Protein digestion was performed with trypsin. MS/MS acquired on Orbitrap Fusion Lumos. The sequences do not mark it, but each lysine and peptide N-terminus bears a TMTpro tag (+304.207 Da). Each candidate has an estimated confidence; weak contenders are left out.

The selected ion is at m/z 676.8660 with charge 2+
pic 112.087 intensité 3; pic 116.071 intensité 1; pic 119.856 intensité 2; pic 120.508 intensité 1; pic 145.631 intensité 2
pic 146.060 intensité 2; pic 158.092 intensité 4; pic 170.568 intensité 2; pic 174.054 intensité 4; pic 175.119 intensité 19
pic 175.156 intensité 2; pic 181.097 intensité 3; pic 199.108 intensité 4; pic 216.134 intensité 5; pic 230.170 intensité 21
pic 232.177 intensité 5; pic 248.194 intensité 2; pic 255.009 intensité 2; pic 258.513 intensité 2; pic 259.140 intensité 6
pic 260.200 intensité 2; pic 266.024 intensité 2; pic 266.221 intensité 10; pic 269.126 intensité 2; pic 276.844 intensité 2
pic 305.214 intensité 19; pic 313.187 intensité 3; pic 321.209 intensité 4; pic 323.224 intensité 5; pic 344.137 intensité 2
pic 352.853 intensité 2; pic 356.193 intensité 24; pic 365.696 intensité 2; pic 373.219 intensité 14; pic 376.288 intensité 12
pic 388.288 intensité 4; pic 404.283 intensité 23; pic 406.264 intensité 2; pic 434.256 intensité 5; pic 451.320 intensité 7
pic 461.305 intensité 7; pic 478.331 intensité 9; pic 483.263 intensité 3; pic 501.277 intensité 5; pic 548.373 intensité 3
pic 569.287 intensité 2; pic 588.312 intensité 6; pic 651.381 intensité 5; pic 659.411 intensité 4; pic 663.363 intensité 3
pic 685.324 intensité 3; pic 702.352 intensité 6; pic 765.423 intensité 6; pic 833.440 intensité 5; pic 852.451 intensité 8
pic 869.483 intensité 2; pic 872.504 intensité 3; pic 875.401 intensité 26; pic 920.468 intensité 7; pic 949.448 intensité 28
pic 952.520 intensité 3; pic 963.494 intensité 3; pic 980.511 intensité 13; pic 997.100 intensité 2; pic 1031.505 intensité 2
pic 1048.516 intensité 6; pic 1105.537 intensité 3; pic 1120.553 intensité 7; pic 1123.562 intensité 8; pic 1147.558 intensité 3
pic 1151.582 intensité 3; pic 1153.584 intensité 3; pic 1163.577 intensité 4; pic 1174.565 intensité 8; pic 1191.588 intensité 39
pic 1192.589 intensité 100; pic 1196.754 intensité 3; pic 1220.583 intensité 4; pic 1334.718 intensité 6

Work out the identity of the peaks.
| m/z | ion |
|---|---|
| 175.12 | y1 +R |
| 373.22 | y3 +PT |
| 501.28 | y4 +Q |
| 588.31 | y5 +S |
| 702.35 | y6 +N |
| 949.45 | y8 +GW(+3.99) |
| 404.28 | b1 +V |
| 461.31 | b2 +G |
| 651.38 | b3 +W(+3.99) |
| 765.42 | b4 +N |
| 852.45 | b5 +S |
| 980.51 | b6 +Q |
| 158.09 | y1-NH3 |
| 259.14 | y2-NH3 |
| 356.19 | y3-NH3 |
| 483.26 | y4-H2O |
| 685.32 | y6-NH3 |
| 875.40 | y7-NH3 |
| 963.49 | b6-NH3 |
| 376.29 | a1 |
| 952.52 | a6 |
| 112.09 | imm(R-NH3) |
| 305.21 | intact tag |

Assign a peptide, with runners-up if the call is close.
- VGW(+3.99)NSQPTR, probability 90%

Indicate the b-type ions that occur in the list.
b1, b2, b3, b4, b5 and b6.

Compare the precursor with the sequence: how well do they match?
Error +0.4 ppm vs. calculated m/z 676.8657.

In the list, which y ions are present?
y1, y3, y4, y5, y6 and y8.